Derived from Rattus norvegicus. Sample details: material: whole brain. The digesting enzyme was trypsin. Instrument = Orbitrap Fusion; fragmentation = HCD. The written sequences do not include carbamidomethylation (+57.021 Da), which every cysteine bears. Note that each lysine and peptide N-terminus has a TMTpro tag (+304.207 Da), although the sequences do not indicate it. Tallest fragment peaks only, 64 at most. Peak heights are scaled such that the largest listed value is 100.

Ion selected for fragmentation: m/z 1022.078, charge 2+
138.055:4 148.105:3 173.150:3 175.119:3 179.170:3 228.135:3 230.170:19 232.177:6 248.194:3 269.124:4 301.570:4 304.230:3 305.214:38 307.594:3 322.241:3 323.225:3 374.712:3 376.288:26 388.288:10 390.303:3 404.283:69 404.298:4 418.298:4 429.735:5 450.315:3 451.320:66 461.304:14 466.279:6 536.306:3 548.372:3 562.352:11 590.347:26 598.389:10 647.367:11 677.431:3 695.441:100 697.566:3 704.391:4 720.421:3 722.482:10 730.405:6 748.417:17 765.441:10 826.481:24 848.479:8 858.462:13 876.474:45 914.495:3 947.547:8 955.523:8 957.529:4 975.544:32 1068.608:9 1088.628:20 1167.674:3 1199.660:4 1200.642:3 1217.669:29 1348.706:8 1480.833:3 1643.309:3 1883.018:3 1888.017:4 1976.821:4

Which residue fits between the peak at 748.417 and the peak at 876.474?
It works out to 128.057, which fits glutamine (Q) (residue mass 128.059).

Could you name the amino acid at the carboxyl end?
The residue is lysine (K).

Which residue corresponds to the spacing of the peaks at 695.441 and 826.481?
Difference 131.040, in line with methionine (M) (residue mass 131.040).

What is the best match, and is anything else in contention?
- VGEGTQVLEMPFK (near certain, 99%)

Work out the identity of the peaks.
228.135 -> internal QV, 305.214 -> intact tag, 376.288 -> a1, 404.283 -> b1, 451.320 -> y1, 461.304 -> b2, 562.352 -> a3, 590.347 -> b3, 598.389 -> y2, 647.367 -> b4, 677.431 -> y3-H2O, 695.441 -> y3, 720.421 -> a5, 730.405 -> b5-H2O, 748.417 -> b5, 826.481 -> y4, 848.479 -> a6, 858.462 -> b6-H2O, 876.474 -> b6, 947.547 -> a7, 955.523 -> y5, 957.529 -> b7-H2O, 975.544 -> b7, 1068.608 -> y6, 1088.628 -> b8, 1167.674 -> y7, 1199.660 -> b9-H2O, 1200.642 -> b9-NH3, 1217.669 -> b9, 1348.706 -> b10

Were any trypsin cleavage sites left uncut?
Missed sites: 0.

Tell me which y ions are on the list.
y1, y2, y3, y4, y5, y6 and y7.